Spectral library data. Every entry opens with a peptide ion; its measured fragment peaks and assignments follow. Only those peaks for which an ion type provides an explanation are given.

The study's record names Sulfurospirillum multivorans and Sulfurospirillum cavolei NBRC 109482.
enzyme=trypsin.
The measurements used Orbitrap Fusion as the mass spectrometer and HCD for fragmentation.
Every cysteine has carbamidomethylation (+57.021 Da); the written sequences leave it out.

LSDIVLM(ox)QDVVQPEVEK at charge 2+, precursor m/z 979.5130
BEGIN PEAKS
601.319 | 100 [y5]
316.150 | 46 [b3]
401.239 | 34 [a4]
429.234 | 29 [b4]
528.303 | 28 [b5]
1317.634 | 27 [y11]
129.102 | 24 [y1-H2O]
1430.719 | 24 [y12]
1170.599 | 21 [y10]
415.219 | 18 [int SDIV]
147.113 | 18 [y1]
1042.542 | 16 [y9]
729.380 | 16 [y6]
828.446 | 16 [y7]
712.350 | 15 [y6-NH3]
201.123 | 15 [b2]
1253.635 | 14 [y11-CH4SO]
500.308 | 13 [a5]
298.139 | 13 [b3-H2O]
1366.719 | 11 [y12-CH4SO]
258.144 | 10 [y2-H2O]
947.513 | 10 [precursor-CH4SO++]
END PEAKS
Conf.: secure

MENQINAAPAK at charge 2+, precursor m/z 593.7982
BEGIN PEAKS
315.203 | 100 [y3]
571.321 | 57 [y6]
233.096 | 51 [a2]
684.406 | 49 [y7]
926.507 | 49 [y9]
261.091 | 45 [b2]
386.240 | 27 [y4]
243.109 | 21 [int NQ]
147.113 | 17 [y1]
812.465 | 16 [y8]
457.278 | 15 [y5]
503.193 | 15 [b4]
1055.551 | 14 [y10]
375.134 | 13 [b3]
226.083 | 10 [int EN-H2O]
909.481 | 9 [y9-NH3]
218.150 | 9 [y2]
795.438 | 7 [y8-NH3]
129.102 | 7 [y1-H2O]
354.141 | 7 [int ENQ-H2O]
356.193 | 6 [int NQI]
297.192 | 6 [y3-H2O]
169.097 | 5 [int AP]
372.152 | 5 [int ENQ]
1038.526 | 5 [y10-NH3]
554.294 | 5 [y6-NH3]
130.086 | 5 [y1-NH3]
244.093 | 4 [int EN]
486.166 | 4 [b4-NH3]
616.277 | 4 [b5]
257.125 | 3 [int NAA]
1037.540 | 3 [y10-H2O]
186.088 | 3 [int NA]
299.172 | 3 [int INA]
588.282 | 2 [a5]
END PEAKS
Conf.: secure

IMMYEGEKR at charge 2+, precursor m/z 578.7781
BEGIN PEAKS
912.425 | 100 [y7]
217.137 | 64 [a2]
781.385 | 62 [y6]
245.132 | 39 [b2]
1043.466 | 30 [y8]
618.321 | 30 [y5]
456.716 | 22 [y7++]
522.237 | 22 [y8++]
489.278 | 21 [y4]
175.119 | 15 [y1]
303.214 | 13 [y2]
267.116 | 8 [int MY-CO]
136.076 | 8 [Imm-Y]
391.195 | 7 [y6++]
376.172 | 6 [b3]
235.093 | 4 [int MM-CO]
263.088 | 4 [int MM]
258.145 | 3 [int EK]
104.053 | 3 [Imm-M]
895.398 | 3 [y7-NH3]
295.111 | 3 [int MY]
293.113 | 3 [int YE]
600.311 | 2 [y5-H2O]
424.154 | 2 [int MYE]
894.415 | 2 [y7-H2O]
265.118 | 2 [int YE-CO]
240.134 | 2 [int EK-H2O]
764.358 | 2 [y6-NH3]
1026.441 | 1 [y8-NH3]
158.092 | 1 [y1-NH3]
426.152 | 1 [int MMY]
432.257 | 1 [y3]
END PEAKS
Conf.: secure